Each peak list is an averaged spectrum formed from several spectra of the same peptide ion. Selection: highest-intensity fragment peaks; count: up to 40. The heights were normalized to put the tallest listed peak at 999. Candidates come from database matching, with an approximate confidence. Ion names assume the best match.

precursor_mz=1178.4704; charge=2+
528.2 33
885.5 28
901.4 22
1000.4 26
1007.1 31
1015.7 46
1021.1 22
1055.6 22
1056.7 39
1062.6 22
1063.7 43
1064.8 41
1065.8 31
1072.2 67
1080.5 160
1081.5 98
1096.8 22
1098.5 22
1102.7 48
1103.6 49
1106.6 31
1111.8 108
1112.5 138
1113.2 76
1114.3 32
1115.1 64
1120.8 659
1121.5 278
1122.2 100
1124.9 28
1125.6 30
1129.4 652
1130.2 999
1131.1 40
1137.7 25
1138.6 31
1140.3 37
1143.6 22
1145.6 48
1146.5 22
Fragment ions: 528.2 (y4+); 885.5 (y7+); 1000.4 (y8+); 1120.8 (y18++); 901.4 (b7+); 1111.8 (y18-H2O++); 1129.4 (prec-H3PO4++)
Assignment: DLHNC[Carbamidomethyl]NFSNSS[Phospho]DKNDSFFK
ID confidence: 0.40
Also possible: DLHNC[Carbamidomethyl]NFSNS[Phospho]SDKNDSFFK - 0.25; DLHNC[Carbamidomethyl]NFS[Phospho]NSSDKNDSFFK - 0.25
These differ only in where the modification sits.

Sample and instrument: The sample derives from Plasmodium falciparum. Fragmentation: CID. Fragment m/z values are accurate only to about 0.5.